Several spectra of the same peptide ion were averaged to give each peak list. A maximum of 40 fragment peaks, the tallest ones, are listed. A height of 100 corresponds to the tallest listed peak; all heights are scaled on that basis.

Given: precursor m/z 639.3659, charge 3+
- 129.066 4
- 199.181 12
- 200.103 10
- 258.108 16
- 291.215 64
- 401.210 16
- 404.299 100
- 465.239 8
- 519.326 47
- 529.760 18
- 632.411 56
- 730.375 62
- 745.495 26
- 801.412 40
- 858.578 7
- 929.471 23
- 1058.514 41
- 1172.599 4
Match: (+144.10)-IDLDEAQELILDLK(+144.10) [99%]
Molecular formula: C80[13C]6H146N18[15N]2O28; Explained intensity: 89%; Backbone bonds with an ion: 9 of 13; Stretches of unproven order: I1-E5
Annotated peaks: 200.103 [int AQ], 258.108 [int QE], 291.215 [y1], 404.299 [y2], 519.326 [y3], 632.411 [y4], 730.375 [b5], 745.495 [y5], 801.412 [b6], 858.578 [y6], 929.471 [b7], 1058.514 [b8]

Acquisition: The sample originates from Plasmodium falciparum. Fragmentation technique: HCD.